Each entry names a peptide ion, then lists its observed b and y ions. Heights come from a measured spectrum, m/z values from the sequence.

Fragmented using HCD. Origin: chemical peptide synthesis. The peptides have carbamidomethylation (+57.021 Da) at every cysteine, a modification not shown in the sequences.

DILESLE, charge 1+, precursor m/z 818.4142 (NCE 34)
148.06 160 y1
229.12 999 b2
261.14 200 y2
342.20 579 b3
348.18 70 y3
471.24 210 b4
477.22 40 y4
558.28 110 b5
590.30 20 y5

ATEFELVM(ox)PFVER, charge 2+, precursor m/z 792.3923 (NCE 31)
173.09 160 b2
175.12 190 y1
302.13 170 b3
304.16 120 y2
397.70 40 y6(2+)
403.23 50 y3
449.20 80 b4
503.77 30 y8(2+)
578.25 160 b5
647.35 999 y5
691.33 100 b6
790.40 50 b7
794.39 729 y6
893.45 589 y7
1006.54 470 y8
1135.58 350 y9
1282.65 170 y10
1411.69 40 y11

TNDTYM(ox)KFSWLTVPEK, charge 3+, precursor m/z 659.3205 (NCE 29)
147.11 209 y1
216.10 256 b2
331.12 139 b3
373.21 999 y3
436.75 23 y7(2+)
472.28 163 y4
573.32 349 y5
617.85 23 y10(2+)
686.41 302 y6
691.36 70 y11(2+)
702.32 23 b11(2+)
772.89 139 y12(2+)
823.42 139 y13(2+)
872.49 163 y7
880.93 256 y14(2+)
937.95 93 y15(2+)
959.52 163 y8
1017.43 23 b8
1104.47 46 b9
1106.59 93 y9
1234.68 23 y10

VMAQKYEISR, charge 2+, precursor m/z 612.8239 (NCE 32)
175.12 110 y1
231.12 559 b2
262.15 110 y2
302.15 150 b3
375.24 150 y3
398.22 110 y6(2+)
430.21 60 b4
462.25 80 y7(2+)
497.77 549 y8(2+)
504.28 240 y4
558.31 20 b5
563.29 729 y9(2+)
667.34 999 y5
721.37 40 b6
795.44 779 y6
850.41 20 b7
923.49 420 y7
963.50 20 b8
994.53 909 y8
1125.57 110 y9

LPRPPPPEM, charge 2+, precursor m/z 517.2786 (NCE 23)
150.06 410 y1
211.14 50 b2
232.65 30 b4(2+)
281.18 390 b5(2+)
329.71 480 b6(2+)
367.25 210 b3
376.15 160 y3
378.23 250 b7(2+)
442.75 999 b8(2+)
460.74 609 y8(2+)
464.30 50 b4
473.21 130 y4
561.35 100 b5
570.26 40 y5
658.40 130 b6
667.31 200 y6
823.41 140 y7
884.50 629 b8
920.47 130 y8

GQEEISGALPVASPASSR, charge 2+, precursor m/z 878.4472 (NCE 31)
175.12 50 y1
186.09 150 b2
262.15 20 y2
315.13 110 b3
349.18 30 y3
436.24 10 y9(2+)
444.17 90 b4
517.27 150 y5
557.26 40 b5
604.30 130 y6
644.29 20 b6
675.34 90 y7
772.35 60 b8
774.41 30 y8
871.46 999 y9
885.43 30 b9
984.55 230 y10
1055.58 100 y11
1112.61 210 y12
1199.64 420 y13
1312.72 100 y14
1441.76 40 y15
1570.81 20 y16

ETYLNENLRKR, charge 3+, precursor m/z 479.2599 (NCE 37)
175.12 460 y1
231.10 50 b2
286.70 30 y4(2+)
303.21 90 y2
343.72 210 y5(2+)
408.25 190 y6(2+)
459.32 10 y3
465.27 999 y7(2+)
521.81 799 y8(2+)
603.34 350 y9(2+)
653.86 60 y10(2+)
686.44 10 y5
815.48 10 y6
929.53 20 y7

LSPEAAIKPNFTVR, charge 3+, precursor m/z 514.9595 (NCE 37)
175.12 80 y1
201.12 70 b2
274.19 20 y2
367.20 100 y6(2+)
375.24 50 y3
431.25 160 y7(2+)
454.27 40 b9(2+)
487.79 30 y8(2+)
522.30 70 y4
523.31 70 y9(2+)
558.83 230 y10(2+)
623.35 170 y11(2+)
636.35 90 y5
671.88 50 y12(2+)
715.39 20 y13(2+)
733.40 999 y6
861.49 260 y7
974.58 100 y8
1045.62 60 y9
1116.65 50 y10
1245.69 20 y11

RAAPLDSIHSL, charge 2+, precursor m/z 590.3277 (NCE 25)
110.07 180 imm(H)
219.13 50 y2
299.18 20 b3
356.19 300 y3
469.28 20 y4
481.26 999 b9(2+)
509.32 20 b5
524.78 749 b10(2+)
556.31 100 y5
624.35 170 b6
671.34 10 y6
711.38 60 b7
824.46 490 b8
881.47 20 y8
961.52 40 b9

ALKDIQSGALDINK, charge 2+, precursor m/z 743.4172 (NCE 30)
147.11 539 y1
185.13 80 b2
261.16 500 y2
374.24 290 y3
428.25 440 b4
489.27 280 y4
541.33 330 b5
602.35 80 y5
651.36 999 y12(2+)
669.39 80 b6
707.90 100 y13(2+)
730.41 230 y7
817.44 559 y8
945.50 470 y9
997.57 70 b10
1058.58 400 y10
1112.59 330 b11
1173.61 719 y11
1225.68 190 b12
1301.71 80 y12

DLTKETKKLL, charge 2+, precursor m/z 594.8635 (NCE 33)
132.10 90 y1
229.12 370 b2
245.19 310 y2
330.17 130 b3
373.28 150 y3
430.28 130 y7(2+)
458.26 30 b4
472.77 400 b8(2+)
480.81 370 y8(2+)
501.38 50 y4
529.32 999 b9(2+)
537.35 160 y9(2+)
587.30 150 b5
602.42 100 y5
688.35 100 b6
731.47 160 y6
816.45 100 b7
859.56 140 y7
944.54 100 b8
960.61 110 y8

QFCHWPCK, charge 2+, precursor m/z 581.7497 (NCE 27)
147.11 160 y1
276.13 40 b2
307.14 250 y2
364.17 50 y5(2+)
404.20 999 y3
428.68 30 b6(2+)
444.19 100 y6(2+)
508.70 40 b7(2+)
517.72 80 y7(2+)
590.28 410 y4
727.33 130 y5
759.30 90 b5
887.37 240 y6
1016.39 30 b7
1034.43 40 y7

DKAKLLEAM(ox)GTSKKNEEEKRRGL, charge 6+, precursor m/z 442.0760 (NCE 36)
132.10 130 y1
244.13 210 b2
278.68 120 b5(2+)
315.17 210 b3
315.21 859 y5(2+)
335.22 100 b6(2+)
345.22 60 y3
379.74 140 y6(2+)
399.74 80 b7(2+)
420.23 130 y10(3+)
435.26 370 b8(2+)
443.26 190 b4
444.26 390 y7(2+)
462.93 110 y11(3+)
491.94 420 y12(3+)
508.78 549 y8(2+)
525.63 230 y13(3+)
544.63 599 y14(3+)
556.35 120 b5
565.80 719 y9(2+)
587.65 90 b16(3+)
593.64 150 y15(3+)
617.32 80 y16(3+)
629.85 999 y10(2+)
693.89 190 y11(2+)
737.41 310 y12(2+)
816.44 70 y14(2+)